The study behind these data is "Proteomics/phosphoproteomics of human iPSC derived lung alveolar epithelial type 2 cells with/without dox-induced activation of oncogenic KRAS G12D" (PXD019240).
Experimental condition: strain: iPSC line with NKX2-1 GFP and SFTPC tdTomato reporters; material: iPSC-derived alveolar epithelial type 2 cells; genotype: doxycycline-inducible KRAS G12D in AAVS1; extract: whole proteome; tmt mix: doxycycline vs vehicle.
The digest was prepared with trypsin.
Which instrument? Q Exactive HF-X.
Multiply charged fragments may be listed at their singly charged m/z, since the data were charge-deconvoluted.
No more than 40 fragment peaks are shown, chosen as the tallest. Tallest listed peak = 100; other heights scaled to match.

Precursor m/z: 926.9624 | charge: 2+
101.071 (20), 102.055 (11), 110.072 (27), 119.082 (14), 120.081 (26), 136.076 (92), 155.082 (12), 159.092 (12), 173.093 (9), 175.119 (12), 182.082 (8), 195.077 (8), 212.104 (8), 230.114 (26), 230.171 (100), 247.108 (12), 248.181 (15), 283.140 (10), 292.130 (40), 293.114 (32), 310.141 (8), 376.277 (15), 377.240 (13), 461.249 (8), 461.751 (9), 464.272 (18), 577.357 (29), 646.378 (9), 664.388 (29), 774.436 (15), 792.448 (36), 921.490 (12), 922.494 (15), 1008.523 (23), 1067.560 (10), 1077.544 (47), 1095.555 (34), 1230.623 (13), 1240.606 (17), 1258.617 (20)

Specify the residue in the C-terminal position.
It is tyrosine (Y).

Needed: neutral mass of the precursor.
That works out to 1851.910 Da: (m/z − 1.00728) × 2.

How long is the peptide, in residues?
The peptide has 14 residues.

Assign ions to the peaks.
- imm Q, 101.071
- imm E, 102.055
- imm F, 120.081
- imm Y, 136.076
- int(AT-H2O), 155.082
- int(AT), 173.093
- y1, 182.082
- int(TQ-H2O), 212.104
- int(TQ), 230.114
- intact tag, 230.171
- y2-H2O, 292.130
- y2-NH3, 293.114
- y2, 310.141
- b1, 377.240
- b2, 464.272
- b3, 577.357
- b4-H2O, 646.378
- b4, 664.388
- b5-H2O, 774.436
- b5, 792.448
- b6, 921.490
- b7, 1008.523
- a8, 1067.560
- b8-H2O, 1077.544
- b8, 1095.555
- a9, 1230.623
- b9-H2O, 1240.606
- b9, 1258.617

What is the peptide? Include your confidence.
[TMT6plex]-FSLSQESSYIATQY [0.99]